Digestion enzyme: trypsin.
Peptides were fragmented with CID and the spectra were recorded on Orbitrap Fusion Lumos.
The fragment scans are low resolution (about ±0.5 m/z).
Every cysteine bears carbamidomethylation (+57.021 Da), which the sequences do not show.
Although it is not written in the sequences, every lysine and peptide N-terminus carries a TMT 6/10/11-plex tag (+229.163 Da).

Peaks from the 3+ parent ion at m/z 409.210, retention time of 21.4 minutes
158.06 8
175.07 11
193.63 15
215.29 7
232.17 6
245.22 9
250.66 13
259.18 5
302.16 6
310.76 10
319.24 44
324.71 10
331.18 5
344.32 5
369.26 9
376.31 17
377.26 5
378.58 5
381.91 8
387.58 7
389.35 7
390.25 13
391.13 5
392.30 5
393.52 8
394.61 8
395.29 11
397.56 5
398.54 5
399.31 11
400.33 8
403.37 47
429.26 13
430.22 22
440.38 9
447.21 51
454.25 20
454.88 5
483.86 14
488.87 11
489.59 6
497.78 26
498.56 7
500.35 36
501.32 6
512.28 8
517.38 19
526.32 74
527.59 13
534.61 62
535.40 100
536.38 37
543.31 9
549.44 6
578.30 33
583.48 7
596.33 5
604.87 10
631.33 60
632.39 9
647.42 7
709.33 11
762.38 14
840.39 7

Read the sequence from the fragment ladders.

At charge 3+, a precursor m/z of 409.210 gives a neutral mass of 1224.608 Da.

Start at 19.018 (water plus a proton) and follow the y series from the C-terminus:
y1 175.07: +156.05 = R
y2 232.17: +57.10 = G
y3 319.24: +87.07 = S
y4 447.21: +127.97 = Q
y5 578.30: +131.09 = M
y6 709.33: +131.03 = M
y7 840.39: +131.06 = M
From the last y ion to the intact peptide (MH+): 385.23 = R with the terminal +229.16

RMMMQSGR is the matched peptide, and its calculated mass is 1224.609 Da.

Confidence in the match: 99%
Annotated peaks: y1 = 175.07; y2 = 232.17; y3 = 319.24; y4 = 447.21; y5 = 578.30; y6 = 709.33; y7 = 840.39; b1++ = 193.63; b2 = 517.38; b2++ = 259.18; b3++ = 324.71; b4++ = 390.25; b5++ = 454.25; b6++ = 497.78; b7++ = 526.32; y3-NH3 = 302.16; b2-NH3 = 500.35; b3-NH3 = 631.33; b6-H2O++ = 488.87; precursor-H2O+++ = 403.37; b2-NH3 isotope = 501.32; b3-NH3 isotope = 632.39